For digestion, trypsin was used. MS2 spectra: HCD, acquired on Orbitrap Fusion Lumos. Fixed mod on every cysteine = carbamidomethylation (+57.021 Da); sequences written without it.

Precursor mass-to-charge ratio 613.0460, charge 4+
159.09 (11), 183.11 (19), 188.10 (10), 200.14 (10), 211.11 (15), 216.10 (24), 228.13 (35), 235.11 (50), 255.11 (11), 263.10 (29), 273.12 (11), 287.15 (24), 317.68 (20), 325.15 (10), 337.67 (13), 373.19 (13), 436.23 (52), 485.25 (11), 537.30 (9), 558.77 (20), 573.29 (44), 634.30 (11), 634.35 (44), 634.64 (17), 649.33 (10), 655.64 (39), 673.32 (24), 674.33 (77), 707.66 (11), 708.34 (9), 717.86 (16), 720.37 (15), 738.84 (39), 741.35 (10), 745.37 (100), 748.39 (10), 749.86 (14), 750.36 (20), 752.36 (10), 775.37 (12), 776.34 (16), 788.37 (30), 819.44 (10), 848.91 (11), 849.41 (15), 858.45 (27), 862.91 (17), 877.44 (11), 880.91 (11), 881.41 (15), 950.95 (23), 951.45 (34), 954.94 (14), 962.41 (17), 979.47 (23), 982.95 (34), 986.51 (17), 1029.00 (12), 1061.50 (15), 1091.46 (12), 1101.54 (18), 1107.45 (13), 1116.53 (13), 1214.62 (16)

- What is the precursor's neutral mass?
  In daltons, 2448.155, from (m/z − 1.00728) × 4.

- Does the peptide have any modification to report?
  Yes. What should be reported: oxidation on M11.

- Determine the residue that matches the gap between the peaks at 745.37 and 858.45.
  The residue mass of leucine or isoleucine (L/I) is 113.08, which matches the gap of 113.08.

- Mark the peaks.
  436.23  y4
573.29  y5 +H
287.15  y5^2
674.33  y6 +T
337.67  y6^2
745.37  y7 +A
373.19  y7^2
858.45  y8 +I
986.51  y9 +Q
1101.54  y10 +D
1214.62  y11 +L
749.86  y13^2 +HM[+15.9949]
880.91  y15^2 +FD
982.95  y17^2 +GF
655.64  y17^3
707.66  y19^3 +GV
741.35  y20^3 +T
228.13  b2 +IN
951.45  b9
485.25  y9-17^2
717.86  y13-64^2
848.91  y15-64^2
950.95  y17-64^2
211.11  b2-17
200.14  a2
188.10  int NT-28
216.10  int NT
235.11  int FD-28
255.11  int NTG-18
263.10  int FD
273.12  int NTG
750.36  y13^2 iso1
849.41  y15-64^2 iso1
881.41  y15^2 iso1

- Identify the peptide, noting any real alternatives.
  {"INTGVGFFDHM[+15.9949]LDQIATHGGFR": 0.99}

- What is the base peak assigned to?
  m/z 745.37 is assigned as y7, that is, the last 7 residues (ATHGGFR), charge 1+.

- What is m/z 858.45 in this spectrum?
  The peak at m/z 858.45 is the ion y8, which here means the last 8 residues (IATHGGFR), charge 1+.

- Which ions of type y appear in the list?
  y4, y5, y6, y7, y8, y9, y10, y11, y13, y15, y17, y19 and y20.

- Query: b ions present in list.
  b2 and b9.